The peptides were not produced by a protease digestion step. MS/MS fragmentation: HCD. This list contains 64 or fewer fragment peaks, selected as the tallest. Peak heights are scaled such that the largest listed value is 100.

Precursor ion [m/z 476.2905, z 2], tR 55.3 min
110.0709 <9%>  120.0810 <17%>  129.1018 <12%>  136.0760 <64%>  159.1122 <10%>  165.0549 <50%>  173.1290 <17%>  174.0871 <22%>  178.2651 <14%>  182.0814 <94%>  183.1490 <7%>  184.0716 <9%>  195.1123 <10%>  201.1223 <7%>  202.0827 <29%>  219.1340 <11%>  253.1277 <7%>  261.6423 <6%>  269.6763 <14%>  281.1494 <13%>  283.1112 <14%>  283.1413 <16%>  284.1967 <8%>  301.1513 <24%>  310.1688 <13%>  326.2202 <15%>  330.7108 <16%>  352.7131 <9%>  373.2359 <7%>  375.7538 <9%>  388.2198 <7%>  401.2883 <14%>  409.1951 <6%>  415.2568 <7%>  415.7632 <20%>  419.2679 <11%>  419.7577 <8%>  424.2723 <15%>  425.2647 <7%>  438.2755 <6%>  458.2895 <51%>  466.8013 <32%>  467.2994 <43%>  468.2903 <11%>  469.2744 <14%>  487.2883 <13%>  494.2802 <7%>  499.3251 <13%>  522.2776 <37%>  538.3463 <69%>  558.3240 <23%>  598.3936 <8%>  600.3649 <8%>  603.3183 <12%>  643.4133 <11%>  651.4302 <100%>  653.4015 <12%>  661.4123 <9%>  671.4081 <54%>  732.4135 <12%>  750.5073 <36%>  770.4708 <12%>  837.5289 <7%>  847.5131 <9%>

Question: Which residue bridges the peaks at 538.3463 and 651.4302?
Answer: Taking the difference yields 113.0839, in agreement with leucine or isoleucine (L/I), residue mass 113.0841.

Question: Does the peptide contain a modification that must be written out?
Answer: No, none.

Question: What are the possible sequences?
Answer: NSVLHRLI (very high)

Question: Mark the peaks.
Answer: y5 (651.4302) | y4 (538.3463) | y6 (750.5073) | b2 (202.0827) | b3 (301.1513) | a2 (174.0871) | b3-H2O (283.1413) | y5(2+) (326.2202) | y3 (401.2883) | y4(2+) (269.6763) | y7(2+) (419.2679) | b2-H2O (184.0716) | imm. H (110.0709) | y6(2+) (375.7538) | y7 (837.5289)

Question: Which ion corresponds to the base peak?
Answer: The peak at m/z 651.4302 is assigned to y5, which represents the last 5 residues (LHRLI), charge 1+.

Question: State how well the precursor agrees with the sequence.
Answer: Referenced to the computed m/z of 476.2904, the error is +0.3 ppm.

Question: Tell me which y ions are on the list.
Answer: y3, y4, y5, y6 and y7.

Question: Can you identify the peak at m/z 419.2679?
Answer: The peak at m/z 419.2679 is the ion y7(2+), which here means the last 7 residues (SVLHRLI), charge 2+.